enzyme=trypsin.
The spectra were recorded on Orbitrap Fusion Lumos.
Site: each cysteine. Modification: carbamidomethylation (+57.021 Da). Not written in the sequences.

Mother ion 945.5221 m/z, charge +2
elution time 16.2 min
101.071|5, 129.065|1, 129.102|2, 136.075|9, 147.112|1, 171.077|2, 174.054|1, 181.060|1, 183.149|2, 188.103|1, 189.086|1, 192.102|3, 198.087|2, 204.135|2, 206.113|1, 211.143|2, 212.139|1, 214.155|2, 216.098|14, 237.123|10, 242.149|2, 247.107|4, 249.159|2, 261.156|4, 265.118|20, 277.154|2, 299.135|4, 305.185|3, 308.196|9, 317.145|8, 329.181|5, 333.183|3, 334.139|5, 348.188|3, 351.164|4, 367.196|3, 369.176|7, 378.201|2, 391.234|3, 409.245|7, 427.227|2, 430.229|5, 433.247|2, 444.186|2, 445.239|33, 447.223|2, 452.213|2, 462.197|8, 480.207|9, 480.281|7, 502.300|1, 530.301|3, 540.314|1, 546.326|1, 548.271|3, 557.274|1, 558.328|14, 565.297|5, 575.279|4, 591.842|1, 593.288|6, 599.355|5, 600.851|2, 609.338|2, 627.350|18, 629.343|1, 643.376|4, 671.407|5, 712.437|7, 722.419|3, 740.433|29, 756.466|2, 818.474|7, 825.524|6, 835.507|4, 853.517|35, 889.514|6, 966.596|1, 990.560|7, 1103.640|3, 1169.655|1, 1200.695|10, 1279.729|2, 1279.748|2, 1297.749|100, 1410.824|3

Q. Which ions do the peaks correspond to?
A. y_1 (147.112), y_2 (204.135), y_3 (261.156), y_4 (348.188), y_5 (445.239), y_6 (558.328), y_7 (671.407), y_8 (818.474), y_9 (889.514), y_10 (990.560), y_11 (1103.640), y_12 (1200.695), y_12(2+) (600.851), y_13 (1297.749), y_14 (1410.824), b_2 (265.118), b_4 (480.207), b_5 (593.288), y_1-H2O (129.102), y_5-H2O (427.227), y_6-H2O (540.314), y_12-H2O(2+) (591.842), y_13-H2O (1279.748), b_2-H2O (247.107), b_3-H2O (334.139), b_4-H2O (462.197), b_5-H2O (575.279), a_2 (237.123), a_4 (452.213), a_5 (565.297), int(TS-H2O) (171.077), int(LP-CO) (183.149), int(SQ-CO) (188.103), int(TS) (189.086), int(SQ-H2O) (198.087), int(LP) (211.143), int(QL-CO) (214.155), int(SQ) (216.098), int(QL) (242.149), int(PSGG) (299.135), int(LPP) (308.196), int(TSQ) (317.145), int(SQL) (329.181), int(PPLT) (409.245), int(TSQL) (430.229), int(LTAF) (433.247), int(PPLTA) (480.281), int(PPLTAF) (627.350), int(PLTAFI) (643.376), imm. Q (101.071), imm. Y (136.075)

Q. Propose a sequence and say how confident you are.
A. YTSQLPPLTAFILPSGGK (99%)

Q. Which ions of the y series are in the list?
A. y1, y2, y3, y4, y5, y6, y7, y8, y9, y10, y11, y12, y13 and y14.

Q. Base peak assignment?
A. Peak at m/z 1297.749, assigned y_13: the last 13 residues (PPLTAFILPSGGK), charge 1+.

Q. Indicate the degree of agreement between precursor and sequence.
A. m/z (calc) = 945.5222; error = -0.1 ppm.

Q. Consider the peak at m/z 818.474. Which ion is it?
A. Peak m/z 818.474 -> y_8: the last 8 residues (FILPSGGK), charge 1+.